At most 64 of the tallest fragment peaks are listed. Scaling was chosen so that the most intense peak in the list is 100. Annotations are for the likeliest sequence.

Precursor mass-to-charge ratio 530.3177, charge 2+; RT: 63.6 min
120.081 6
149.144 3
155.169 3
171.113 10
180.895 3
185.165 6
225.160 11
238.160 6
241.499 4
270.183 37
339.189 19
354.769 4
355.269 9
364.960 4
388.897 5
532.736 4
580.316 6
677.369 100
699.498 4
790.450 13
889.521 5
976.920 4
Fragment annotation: 238.160 (y2); 580.316 (y5); 677.369 (y6); 339.189 (y6 2+); 790.450 (y7); 889.521 (y8); 171.113 (b2); 270.183 (b3)
Candidate: LGVIPNVEGR[Label:13C(6)]
Confidence in the match: near certain
Other candidates: none found
Chemical formula: C40[13C]6H80N14O14 | Theoretical neutral mass: 1058.6180 Da | Mass error: +2.7 ppm

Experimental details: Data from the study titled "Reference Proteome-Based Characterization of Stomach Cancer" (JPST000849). Origin (species): Homo sapiens. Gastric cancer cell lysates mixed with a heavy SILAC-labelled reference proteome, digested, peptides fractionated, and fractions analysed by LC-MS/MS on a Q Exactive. The sample: strain: MKN-74; material: cells; health: stomach cancer; fraction: fraction 7. enzyme=trypsin. Tandem mass spectra were obtained on Q Exactive by means of HCD fragmentation.